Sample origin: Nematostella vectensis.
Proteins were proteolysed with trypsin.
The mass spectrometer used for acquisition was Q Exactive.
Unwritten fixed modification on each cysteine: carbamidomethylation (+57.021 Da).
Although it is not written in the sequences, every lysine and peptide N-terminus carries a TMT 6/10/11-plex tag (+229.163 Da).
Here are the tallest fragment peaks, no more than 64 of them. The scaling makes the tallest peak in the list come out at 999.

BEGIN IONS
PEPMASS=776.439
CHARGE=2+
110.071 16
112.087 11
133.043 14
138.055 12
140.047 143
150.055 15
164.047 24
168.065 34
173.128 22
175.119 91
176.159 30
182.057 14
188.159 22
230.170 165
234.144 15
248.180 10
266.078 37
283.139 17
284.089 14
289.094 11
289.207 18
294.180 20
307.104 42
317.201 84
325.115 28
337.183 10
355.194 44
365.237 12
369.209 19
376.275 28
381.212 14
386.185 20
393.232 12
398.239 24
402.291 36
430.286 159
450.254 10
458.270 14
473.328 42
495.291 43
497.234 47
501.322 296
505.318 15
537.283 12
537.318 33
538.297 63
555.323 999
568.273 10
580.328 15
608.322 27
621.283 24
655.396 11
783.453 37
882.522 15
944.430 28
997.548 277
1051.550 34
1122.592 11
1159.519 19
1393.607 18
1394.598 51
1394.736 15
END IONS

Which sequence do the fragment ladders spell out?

Precursor m/z = 776.439, charge = 2+, neutral mass = 1550.863 Da.

y series, reading in from the C-terminus, initial value water plus a proton (19.018):
y1 175.119: +156.101 = R
y 458.270: +283.151 = maybe P + W; order not shown
y 555.323: +97.053 = P
y 1051.550: +496.227 = a gap that this step does not resolve
y 1122.592: +71.042 = A
From the last y ion to the intact peptide (MH+): 429.28 = maybe L/I + S, or T + V, after taking off the terminal +229.16; order not shown

b ions: N-terminus first, starting mass one proton (1.007):
b1 317.201: +316.194 = S with the terminal +229.16
b2 430.286: +113.085 = L/I
b3 501.322: +71.036 = A
b5 655.396: +154.074 = maybe G + P; order not shown
b6 783.453: +128.057 = Q
b7 882.522: +99.069 = V
b8 997.548: +115.026 = D

Result: SLA[154.074 Da]QVDP[283.151 Da]R, incomplete where a mass is shown. Any L could be I.

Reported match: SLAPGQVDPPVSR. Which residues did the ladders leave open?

Gap 154.074 -> PG (154.074)
Gap 283.151 -> PVS (283.153)
The whole peptide comes to 1550.862 Da, against 1550.863 measured.

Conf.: very high
Marked peaks:
- y1, 175.12
- y4, 458.27
- y5, 555.32
- y10, 1051.55
- y11, 1122.59
- b1, 317.20
- b2, 430.29
- b3, 501.32
- b5, 655.40
- b6, 783.45
- b7, 882.52
- b8, 997.55
- y5-H2O, 537.32
- y5-NH3, 538.30
- a1, 289.21
- a2, 402.29
- a3, 473.33
- internal PGQ, 283.14
- internal PPV, 294.18
- internal PPVS, 381.21
- internal PGQVD, 497.23
- immonium R-NH3, 112.09
- tag ion, 230.17